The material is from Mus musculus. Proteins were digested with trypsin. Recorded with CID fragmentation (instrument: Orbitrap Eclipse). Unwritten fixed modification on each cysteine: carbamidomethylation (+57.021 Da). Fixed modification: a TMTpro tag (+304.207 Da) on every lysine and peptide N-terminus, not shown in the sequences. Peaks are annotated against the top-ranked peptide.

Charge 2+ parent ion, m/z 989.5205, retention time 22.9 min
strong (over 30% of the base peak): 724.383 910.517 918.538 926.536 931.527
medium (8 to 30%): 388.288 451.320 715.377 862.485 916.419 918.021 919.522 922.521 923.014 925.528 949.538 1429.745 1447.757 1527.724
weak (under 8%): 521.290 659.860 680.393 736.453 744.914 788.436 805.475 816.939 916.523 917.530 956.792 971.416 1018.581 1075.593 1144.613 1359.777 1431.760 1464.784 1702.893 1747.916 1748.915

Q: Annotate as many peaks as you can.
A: y1 +K at 451.320, y4 +VGE at 736.453, b2 +SE at 521.290, b6 at 1018.581, b7 +G at 1075.593, b11 at 1527.724, y5-98 at 805.475, y10-98 at 1359.777, y10-98^2 at 680.393, y11-98^2 at 744.914, b8-98 at 1144.613, b11-98 at 1429.745, b11-98^2 at 715.377

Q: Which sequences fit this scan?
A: SEQGRRGS[+79.9663]VGEK - 99%

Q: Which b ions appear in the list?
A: b2, b6, b7 and b11.

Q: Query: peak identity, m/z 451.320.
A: The peak at m/z 451.320 is the ion y1, which here means the last residue (K), charge 1+.